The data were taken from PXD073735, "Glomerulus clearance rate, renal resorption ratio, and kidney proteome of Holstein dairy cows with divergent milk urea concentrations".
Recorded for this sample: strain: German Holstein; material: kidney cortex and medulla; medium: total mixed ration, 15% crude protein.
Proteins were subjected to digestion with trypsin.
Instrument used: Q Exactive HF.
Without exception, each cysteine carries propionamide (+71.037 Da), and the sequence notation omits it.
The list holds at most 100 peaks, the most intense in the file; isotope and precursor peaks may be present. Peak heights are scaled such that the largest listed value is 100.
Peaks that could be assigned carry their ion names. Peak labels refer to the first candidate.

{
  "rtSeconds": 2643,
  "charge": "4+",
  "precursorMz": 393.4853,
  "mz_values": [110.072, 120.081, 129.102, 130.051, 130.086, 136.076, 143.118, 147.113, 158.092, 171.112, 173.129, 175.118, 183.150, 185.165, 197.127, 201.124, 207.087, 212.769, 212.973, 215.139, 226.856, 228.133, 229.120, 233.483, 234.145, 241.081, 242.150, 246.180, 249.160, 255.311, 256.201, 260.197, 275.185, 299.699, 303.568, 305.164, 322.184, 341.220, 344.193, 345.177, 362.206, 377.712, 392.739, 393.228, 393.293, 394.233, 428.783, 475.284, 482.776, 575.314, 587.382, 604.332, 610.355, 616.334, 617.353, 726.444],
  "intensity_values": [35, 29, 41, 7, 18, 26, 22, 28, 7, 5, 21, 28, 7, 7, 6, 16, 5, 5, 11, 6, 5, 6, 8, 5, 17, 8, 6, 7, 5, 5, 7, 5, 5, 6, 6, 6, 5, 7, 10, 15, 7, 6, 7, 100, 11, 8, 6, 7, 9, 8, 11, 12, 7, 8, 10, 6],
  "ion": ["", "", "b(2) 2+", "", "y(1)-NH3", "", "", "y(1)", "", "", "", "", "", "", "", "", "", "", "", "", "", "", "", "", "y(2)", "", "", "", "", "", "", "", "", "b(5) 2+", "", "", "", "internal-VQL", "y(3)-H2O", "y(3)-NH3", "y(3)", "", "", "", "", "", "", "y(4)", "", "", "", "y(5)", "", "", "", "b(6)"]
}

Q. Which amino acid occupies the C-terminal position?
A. The residue is lysine (K).

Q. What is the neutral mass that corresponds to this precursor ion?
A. Taking the proton mass 1.00728 off the m/z and then multiplying by 4 gives 1569.912 Da.

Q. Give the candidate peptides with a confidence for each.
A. KKLEVQLQELQSK 99%

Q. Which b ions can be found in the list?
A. b2, b5 and b6.